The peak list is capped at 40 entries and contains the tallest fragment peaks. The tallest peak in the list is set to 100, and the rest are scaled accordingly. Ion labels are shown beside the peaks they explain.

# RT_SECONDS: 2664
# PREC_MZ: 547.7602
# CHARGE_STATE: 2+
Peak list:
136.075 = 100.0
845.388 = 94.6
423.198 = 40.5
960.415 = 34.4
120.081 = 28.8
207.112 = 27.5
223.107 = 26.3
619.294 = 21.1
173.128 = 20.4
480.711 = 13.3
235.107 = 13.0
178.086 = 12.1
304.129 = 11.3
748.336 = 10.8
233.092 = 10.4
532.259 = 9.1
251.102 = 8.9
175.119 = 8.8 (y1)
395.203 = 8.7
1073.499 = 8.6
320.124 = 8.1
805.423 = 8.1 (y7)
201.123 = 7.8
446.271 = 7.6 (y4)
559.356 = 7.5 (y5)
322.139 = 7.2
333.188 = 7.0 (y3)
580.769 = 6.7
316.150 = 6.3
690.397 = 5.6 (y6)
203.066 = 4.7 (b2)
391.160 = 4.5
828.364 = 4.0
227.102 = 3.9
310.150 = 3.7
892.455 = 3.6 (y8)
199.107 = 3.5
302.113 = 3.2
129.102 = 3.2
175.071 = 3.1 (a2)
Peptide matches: {"SN[+0.9840]SDMLIGTR": "highly likely, 90%"}
Modified residues: deamidation on N2 | Elemental formula: C43H75N13O18S | Calculated mass: 1093.5074 Da | Precursor error: -1.4 ppm | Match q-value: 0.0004 | Protein: Sushi domain-containing protein (A0A8C4NNZ1) | Species: Dicentrarchus labrax

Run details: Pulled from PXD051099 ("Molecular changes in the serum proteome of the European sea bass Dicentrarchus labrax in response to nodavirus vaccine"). Derived from Dicentrarchus labrax. Experimental condition: material: blood serum. The peptides come from proteins digested with trypsin. The instrument in this experiment was Orbitrap Exploris 480.